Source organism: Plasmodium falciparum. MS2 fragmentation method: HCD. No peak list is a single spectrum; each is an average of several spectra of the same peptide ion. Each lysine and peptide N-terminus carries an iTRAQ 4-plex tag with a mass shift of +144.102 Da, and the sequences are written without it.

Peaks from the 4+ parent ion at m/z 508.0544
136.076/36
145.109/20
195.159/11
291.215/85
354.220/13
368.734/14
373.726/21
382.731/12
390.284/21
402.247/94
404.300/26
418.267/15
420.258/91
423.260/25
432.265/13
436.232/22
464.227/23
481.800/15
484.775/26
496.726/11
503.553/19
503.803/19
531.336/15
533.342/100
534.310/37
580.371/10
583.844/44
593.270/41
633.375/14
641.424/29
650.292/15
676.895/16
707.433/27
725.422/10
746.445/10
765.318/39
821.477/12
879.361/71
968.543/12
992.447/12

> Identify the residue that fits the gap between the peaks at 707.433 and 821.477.
A difference of 114.044 is observed; it matches asparagine (N), residue mass 114.043.

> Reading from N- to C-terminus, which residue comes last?
R = arginine.

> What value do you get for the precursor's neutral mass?
It comes to 2028.188 Da, via (m/z − 1.00728) × 4.

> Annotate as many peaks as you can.
707.433: y4, 354.220: y4++, 821.477: y5, 968.543: y6, 484.775: y6++, 534.310: y7++, 583.844: y8++, 633.375: y9++, 676.895: y10++, 725.422: y11++, 580.371: b2, 382.731: b4++, 432.265: b5++, 481.800: b6++, 531.336: b7++, 746.445: b4-H2O, 373.726: b4-H2O++, 423.260: b5-H2O++, 503.553: parent-H2O++++, 503.803: parent-NH3++++, 136.076: imm. Y, 145.109: intact tag

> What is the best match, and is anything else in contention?
KYPSVVVFNPYKR - 99%

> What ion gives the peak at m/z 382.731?
m/z 382.731 is identified as b4++, representing the first 4 residues (KYPS), charge 2+.

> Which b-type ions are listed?
b2, b4, b5, b6 and b7.

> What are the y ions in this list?
y4, y5, y6, y7, y8, y9, y10 and y11.